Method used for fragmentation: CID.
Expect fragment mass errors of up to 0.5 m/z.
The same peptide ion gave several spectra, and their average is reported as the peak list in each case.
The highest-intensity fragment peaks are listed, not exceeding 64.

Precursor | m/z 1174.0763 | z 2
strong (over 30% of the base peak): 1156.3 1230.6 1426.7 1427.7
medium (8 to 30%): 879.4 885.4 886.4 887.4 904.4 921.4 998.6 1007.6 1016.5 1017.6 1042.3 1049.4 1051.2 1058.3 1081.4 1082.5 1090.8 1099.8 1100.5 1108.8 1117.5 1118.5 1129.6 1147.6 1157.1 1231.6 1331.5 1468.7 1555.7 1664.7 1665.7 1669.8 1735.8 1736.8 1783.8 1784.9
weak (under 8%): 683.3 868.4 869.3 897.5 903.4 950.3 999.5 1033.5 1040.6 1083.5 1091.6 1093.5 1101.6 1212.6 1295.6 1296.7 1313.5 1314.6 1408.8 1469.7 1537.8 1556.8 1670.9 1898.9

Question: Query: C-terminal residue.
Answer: L/I (leucine or isoleucine).

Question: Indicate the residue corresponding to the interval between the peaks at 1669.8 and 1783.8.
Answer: The gap amounts to 114.0; the matching residue is asparagine (N) at residue mass 114.0.

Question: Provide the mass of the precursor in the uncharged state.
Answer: First m/z − 1.00728, then × 2: 2346.138 Da.

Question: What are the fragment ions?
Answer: y6 = 683.3; b16 2+ = 868.4; y8 = 879.4; b8-H2O = 903.4; b8-NH3 = 904.4; b8 = 921.4; y18 2+ or b18 2+ = 1007.6; y9 = 1016.5; y9 isotope = 1017.6; y19 2+ = 1051.2; b10-NH3 or y20 2+ = 1100.5; b10 = 1117.5; b10 isotope = 1118.5; y10 = 1129.6; y11-H2O = 1212.6; y11 = 1230.6; y11 isotope = 1231.6; b12-H2O = 1313.5; b12-NH3 = 1314.6; b12 = 1331.5; y13-H2O = 1408.8; y13 = 1426.7; y13 isotope = 1427.7; b13 = 1468.7; b13 isotope = 1469.7; y14 = 1555.7; y14 isotope = 1556.8; b15 = 1664.7; b15 isotope = 1665.7; y15 = 1669.8; y15 isotope = 1670.9; b16 = 1735.8; b16 isotope = 1736.8; y16 = 1783.8; y16 isotope = 1784.9; b17 = 1898.9

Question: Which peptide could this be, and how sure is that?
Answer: FVSTENNEPVTLHPVAYDTTI
Estimated confidence: high

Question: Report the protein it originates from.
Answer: Large ribosomal subunit protein eL21A (rpl2101, Q9UUC1), residues 140 to 160 (shared; other genes: 1).

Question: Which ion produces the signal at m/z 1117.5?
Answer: m/z 1117.5 is due to b10, that is, the first 10 residues (FVSTENNEPV), charge 1+.